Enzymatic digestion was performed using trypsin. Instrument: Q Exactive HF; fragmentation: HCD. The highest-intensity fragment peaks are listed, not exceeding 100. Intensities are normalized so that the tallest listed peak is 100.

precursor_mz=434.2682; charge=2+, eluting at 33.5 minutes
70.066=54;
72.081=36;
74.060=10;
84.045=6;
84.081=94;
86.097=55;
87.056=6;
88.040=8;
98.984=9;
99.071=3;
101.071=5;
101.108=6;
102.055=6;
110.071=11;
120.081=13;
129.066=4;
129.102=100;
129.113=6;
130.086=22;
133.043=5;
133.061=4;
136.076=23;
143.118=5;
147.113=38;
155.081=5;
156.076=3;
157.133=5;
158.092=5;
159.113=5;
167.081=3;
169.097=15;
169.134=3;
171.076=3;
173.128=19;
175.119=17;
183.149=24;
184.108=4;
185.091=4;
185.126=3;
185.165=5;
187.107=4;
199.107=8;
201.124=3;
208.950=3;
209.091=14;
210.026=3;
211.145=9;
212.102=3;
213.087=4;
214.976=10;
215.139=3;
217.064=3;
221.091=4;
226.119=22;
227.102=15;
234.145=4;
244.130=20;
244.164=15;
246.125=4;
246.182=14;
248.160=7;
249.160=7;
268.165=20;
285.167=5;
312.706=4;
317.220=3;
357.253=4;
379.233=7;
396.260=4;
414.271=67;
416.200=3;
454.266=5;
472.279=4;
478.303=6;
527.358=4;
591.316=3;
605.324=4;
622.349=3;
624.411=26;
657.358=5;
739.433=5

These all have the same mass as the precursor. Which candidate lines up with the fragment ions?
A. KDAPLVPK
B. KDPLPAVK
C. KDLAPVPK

Candidate B.

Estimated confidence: high, 99%
Assignments:
* 129.102 = y1-H2O
* 84.081 = K-NH3 immonium
* 414.271 = y4
* 86.097 = L/I immonium
* 70.066 = P immonium
* 147.113 = y1
* 72.081 = V immonium
* 624.411 = y6
* 226.119 = b2-H2O
* 130.086 = y1-NH3
* 268.165 = int. PAV
* 244.130 = b2
* 227.102 = b2-NH3
* 246.182 = y2
* 88.040 = D immonium
* 379.233 = int. PLPA
* 101.108 = a1
* 478.303 = int. PLPAV
* 739.433 = y7
* 454.266 = b4
* 527.358 = y5
* 312.706 = y6++
* 396.260 = y4-H2O
* 605.324 = b6-NH3
* 317.220 = y3
* 622.349 = b6